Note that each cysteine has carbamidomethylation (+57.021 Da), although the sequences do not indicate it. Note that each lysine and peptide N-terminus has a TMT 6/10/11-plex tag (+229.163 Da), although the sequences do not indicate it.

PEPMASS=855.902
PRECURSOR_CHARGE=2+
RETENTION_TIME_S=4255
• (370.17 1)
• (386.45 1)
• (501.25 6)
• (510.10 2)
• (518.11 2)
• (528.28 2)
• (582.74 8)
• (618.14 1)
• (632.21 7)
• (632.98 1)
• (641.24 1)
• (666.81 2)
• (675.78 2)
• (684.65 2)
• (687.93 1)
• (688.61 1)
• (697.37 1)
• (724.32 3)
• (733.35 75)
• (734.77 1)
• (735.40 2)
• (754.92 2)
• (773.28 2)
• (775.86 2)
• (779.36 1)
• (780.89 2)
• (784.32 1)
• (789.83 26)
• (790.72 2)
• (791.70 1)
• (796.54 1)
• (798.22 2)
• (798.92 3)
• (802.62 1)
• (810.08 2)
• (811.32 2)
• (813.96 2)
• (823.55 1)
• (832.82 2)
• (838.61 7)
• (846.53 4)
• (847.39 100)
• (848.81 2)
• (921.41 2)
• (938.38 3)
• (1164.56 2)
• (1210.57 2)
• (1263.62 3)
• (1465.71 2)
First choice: RDNYCPEVSDIN, almost certain, 99%
Molecular formula: C68[13C]4H112N19[15N]O26S
Monoisotopic mass: 1709.7882 Da
Intensity explained: 76%
Bonds covered: 6 of 11
Peptide ends: one end was not made by the enzyme
Residues whose order the peaks leave open: R1-D2, N3-C5, P6-E7, S9-D10
Ions assigned: 847.39: parent-H2O++, 733.35: b10++, 789.83: b11++, 582.74: b7++, 501.25: b2, 938.38: b5, 1263.62: b8, 921.41: b5-NH3, 1164.56: b7, 1210.57: y10, 773.28: y7

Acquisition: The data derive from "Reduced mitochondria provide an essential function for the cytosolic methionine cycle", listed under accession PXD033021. The sample derives from Paratrimastix pyriformis. Conditions of this sample: material: cells; tmt channels: differential centrifugation subcellular fractions (LOPIT). The protein sample was treated with trypsin for digestion. Instrument = Orbitrap Fusion; fragmentation = CID. MS2 resolution: low (0.5 m/z tolerance).